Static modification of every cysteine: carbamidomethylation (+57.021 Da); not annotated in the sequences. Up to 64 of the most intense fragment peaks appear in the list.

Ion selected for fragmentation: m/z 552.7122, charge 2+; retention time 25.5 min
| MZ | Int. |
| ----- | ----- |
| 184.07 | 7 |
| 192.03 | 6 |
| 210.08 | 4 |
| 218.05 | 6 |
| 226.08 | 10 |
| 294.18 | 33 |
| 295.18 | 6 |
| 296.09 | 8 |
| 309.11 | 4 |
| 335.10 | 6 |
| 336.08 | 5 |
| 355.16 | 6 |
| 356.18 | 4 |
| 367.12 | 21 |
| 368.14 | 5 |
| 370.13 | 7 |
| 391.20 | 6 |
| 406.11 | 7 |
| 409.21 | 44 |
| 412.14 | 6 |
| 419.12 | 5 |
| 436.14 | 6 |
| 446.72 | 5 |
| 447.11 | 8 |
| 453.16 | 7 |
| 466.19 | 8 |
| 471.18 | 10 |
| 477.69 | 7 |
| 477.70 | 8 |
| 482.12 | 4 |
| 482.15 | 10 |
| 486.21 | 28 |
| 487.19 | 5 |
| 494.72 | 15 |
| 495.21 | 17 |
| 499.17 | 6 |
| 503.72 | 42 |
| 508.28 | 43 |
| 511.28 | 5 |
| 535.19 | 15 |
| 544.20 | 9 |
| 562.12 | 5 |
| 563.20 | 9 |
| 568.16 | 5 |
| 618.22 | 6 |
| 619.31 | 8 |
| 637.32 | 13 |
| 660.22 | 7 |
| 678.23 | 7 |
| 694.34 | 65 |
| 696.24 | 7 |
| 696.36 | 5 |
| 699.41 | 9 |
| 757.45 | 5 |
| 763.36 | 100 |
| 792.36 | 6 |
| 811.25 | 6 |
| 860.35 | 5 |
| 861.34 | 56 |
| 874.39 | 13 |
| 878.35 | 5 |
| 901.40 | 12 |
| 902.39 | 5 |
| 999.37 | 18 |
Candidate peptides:
1) DQS[+79.9663]GEVDFK (0.99)
Chemical formula: C43H66N11O21P
Calculated monoisotopic mass: 1103.4172 Da
Precursor error: -6.7 ppm
Intensity explained: 54%
Bond coverage: 6 of 8
Organism: Homo sapiens
Measured neutral mass: 1103.410 Da
What each peak is: 226.08 b2-H2O, 294.18 y2, 370.13 b4-H3PO4, 391.20 y3-H2O, 409.21 y3, 482.12 QS[+79.9663]GE internal, 499.17 b5-H3PO4, 503.72 precursor-H3PO4++, 508.28 y4, 544.20 precursor-NH3++, 619.31 y5-H2O, 637.32 y5, 694.34 y6, 763.36 y7-H3PO4, 811.25 b7, 861.34 y7

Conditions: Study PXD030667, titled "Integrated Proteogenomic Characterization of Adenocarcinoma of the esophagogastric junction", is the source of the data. Derived from Homo sapiens. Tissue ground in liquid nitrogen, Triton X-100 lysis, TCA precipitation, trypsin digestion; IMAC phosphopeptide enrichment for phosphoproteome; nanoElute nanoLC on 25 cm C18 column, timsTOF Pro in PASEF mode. The protein sample was treated with trypsin for digestion.